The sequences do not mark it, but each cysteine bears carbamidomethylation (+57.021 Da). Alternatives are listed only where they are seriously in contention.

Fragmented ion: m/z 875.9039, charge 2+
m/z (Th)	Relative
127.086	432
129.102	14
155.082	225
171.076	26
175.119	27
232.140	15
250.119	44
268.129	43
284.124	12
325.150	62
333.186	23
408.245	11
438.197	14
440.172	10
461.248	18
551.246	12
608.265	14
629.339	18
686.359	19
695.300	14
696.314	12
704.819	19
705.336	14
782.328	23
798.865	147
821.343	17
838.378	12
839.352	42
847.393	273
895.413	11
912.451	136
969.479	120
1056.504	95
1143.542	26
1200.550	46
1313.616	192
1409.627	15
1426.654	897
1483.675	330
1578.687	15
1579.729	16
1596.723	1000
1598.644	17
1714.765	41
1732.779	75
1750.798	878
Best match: GPP[+15.9949]GP[+15.9949]P[+15.9949]GSSGP[+15.9949]P[+15.9949]GPAGATGR
Reliability: good
Runners-up: none
Modified residues: oxidation on P3, oxidation on P5, oxidation on P6, oxidation on P11 and oxidation on P12
Source protein: Collagen alpha-4(IV) chain (COL4A4, P53420)
Organism: Homo sapiens
Stretches of unproven order: P14-A15, G16-A17
Assigned peaks: y1 at 175.119; y2 at 232.140; y3 at 333.186; y5 at 461.248; y7 at 629.339; y8 at 686.359; y10 at 912.451; y11 at 969.479; y12 at 1056.504; y13 at 1143.542; y14 at 1200.550; y15 at 1313.616; y16 at 1426.654; y17 at 1483.675; y18 at 1596.723; y18²⁺ at 798.865; y19²⁺ at 847.393; b2 at 155.082; b3 at 268.129; b4 at 325.150; b5 at 438.197; b6 at 551.246; b7 at 608.265; b8 at 695.300; b9 at 782.328; b10 at 839.352; y16-NH3 at 1409.627; y16-H2O²⁺ at 704.819; y19-H2O²⁺ at 838.378; b3-H2O at 250.119; b10-H2O at 821.343; a2 at 127.086; precursor at 1750.798; internal P[+15.9949]G at 171.076; internal P[+15.9949]GP[+15.9949] at 284.124

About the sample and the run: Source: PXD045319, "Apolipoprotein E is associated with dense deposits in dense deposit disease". The sample comes from Homo sapiens. Conditions of this sample: material: laser-microdissected glomeruli (FFPE kidney biopsy). Protein cleavage by trypsin.